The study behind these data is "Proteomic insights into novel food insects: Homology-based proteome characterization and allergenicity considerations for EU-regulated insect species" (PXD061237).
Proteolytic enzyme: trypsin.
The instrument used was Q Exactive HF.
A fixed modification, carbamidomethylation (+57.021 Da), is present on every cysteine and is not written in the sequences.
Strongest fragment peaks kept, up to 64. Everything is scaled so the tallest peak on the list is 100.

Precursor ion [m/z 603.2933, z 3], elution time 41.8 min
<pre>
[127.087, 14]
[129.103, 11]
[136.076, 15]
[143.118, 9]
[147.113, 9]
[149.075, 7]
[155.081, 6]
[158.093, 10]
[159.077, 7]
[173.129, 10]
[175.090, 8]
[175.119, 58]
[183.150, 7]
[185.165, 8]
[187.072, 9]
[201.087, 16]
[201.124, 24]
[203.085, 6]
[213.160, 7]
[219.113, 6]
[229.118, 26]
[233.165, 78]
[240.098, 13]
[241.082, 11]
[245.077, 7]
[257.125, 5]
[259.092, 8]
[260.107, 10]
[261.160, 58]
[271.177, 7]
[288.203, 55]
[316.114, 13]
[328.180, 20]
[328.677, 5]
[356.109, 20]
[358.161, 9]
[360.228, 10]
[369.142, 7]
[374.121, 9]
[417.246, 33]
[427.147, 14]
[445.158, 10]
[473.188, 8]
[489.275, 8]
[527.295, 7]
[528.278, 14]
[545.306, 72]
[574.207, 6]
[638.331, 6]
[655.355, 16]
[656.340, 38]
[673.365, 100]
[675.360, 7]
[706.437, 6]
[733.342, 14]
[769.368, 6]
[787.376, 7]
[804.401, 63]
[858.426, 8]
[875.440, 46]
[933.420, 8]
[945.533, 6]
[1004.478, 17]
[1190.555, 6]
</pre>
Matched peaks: 673.37 (y5), 233.17 (a2), 545.31 (y4), 804.40 (y6), 261.16 (b2), 175.12 (y1), 288.20 (y2), 875.44 (y7), 656.34 (y5-NH3), 417.25 (y3), 229.12 (int VE), 201.12 (int VE-CO), 328.18 (y5-H2O^2+), 356.11 (int EED-H2O), 1004.48 (y8), 655.36 (y5-H2O), 201.09 (int AE), 733.34 (b6), 528.28 (y4-NH3), 316.11 (int EDA), 241.08 (int EE-H2O), 260.11 (int MQ), 445.16 (int EEDA), 158.09 (y1-NH3), 360.23 (b3), 358.16 (int VEE), 374.12 (int EED), 187.07 (int DA), 473.19 (int VEED), 259.09 (int EE), 489.28 (b4), 185.17 (int LV-CO), 175.09 (int AM-CO), 933.42 (b8), 213.16 (int LV), 159.08 (int DA-CO), 245.08 (int ED), 271.18 (y2-NH3), 787.38 (y6-NH3), 527.30 (y4-H2O), 1190.56 (y10), 203.09 (int AM), 257.13 (int QQ)
Matches:
* FLVEEDAEAMQQELR | 99%
Theoretical neutral mass: 1806.8458 Da | Precursor mass error: +6.8 ppm | Explained intensity: 84% | Bonds covered: 13 of 14